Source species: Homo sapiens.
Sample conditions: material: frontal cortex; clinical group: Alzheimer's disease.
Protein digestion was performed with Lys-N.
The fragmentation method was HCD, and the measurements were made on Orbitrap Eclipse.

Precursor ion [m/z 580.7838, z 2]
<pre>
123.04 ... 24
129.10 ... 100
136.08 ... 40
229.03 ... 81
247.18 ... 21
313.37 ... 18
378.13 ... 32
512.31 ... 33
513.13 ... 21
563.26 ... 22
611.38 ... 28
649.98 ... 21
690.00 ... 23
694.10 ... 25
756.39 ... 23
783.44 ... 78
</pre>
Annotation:
| m/z | ion |
|---|---|
| 378.13 | y3+ |
| 512.31 | b5+ |
| 611.38 | b6+ |
| 783.44 | b8+ |
Suggested sequence: KLQAAVDGPM(ox)D
ID confidence: strong, 90%
Elemental formula: C48H81N13O18S
Precursor error: -1.1 ppm
Cleavages seen: 3 of 10
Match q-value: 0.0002
Protein: B-cell receptor-associated protein 31 (BCAP31, P51572)
Protein positions: 232-242
Organism: Homo sapiens
Neutral mass: 1159.553 Da
Order taken from the database: K1-A5, D7-G8, P9-D11